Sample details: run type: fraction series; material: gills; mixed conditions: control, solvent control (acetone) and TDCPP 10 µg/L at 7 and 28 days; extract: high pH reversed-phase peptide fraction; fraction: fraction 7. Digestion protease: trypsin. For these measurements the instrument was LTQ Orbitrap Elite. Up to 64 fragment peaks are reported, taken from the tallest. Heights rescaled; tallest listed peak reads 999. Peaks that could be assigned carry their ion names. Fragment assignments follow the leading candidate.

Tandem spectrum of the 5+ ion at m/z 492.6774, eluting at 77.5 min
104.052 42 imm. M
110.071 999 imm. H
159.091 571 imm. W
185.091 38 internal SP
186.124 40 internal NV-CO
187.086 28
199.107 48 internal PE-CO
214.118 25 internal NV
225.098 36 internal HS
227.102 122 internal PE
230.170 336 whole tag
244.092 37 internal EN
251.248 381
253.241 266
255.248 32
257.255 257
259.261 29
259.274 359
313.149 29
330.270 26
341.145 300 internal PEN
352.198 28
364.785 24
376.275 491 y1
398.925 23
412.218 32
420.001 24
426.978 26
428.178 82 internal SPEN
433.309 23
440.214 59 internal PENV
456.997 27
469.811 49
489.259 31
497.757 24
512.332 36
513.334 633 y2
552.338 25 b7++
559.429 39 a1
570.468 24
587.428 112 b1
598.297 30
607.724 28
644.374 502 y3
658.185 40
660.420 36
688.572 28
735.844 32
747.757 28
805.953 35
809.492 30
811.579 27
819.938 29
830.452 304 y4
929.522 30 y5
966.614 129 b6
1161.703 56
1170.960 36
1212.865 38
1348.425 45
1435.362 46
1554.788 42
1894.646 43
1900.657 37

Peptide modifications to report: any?
Yes, the peptide has a TMT 6/10/11-plex tag on the N-terminus, a TMT 6/10/11-plex tag on K1 and a TMT 6/10/11-plex tag on K16.

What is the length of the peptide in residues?
It has 16 residues.

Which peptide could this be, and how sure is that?
[TMT6plex]-K[TMT6plex]PGPGAHSPENVWMHK[TMT6plex]
Assignment confidence: 0.99

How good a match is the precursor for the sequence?
The calculated m/z comes out at 492.6775, for an error of -0.2 ppm.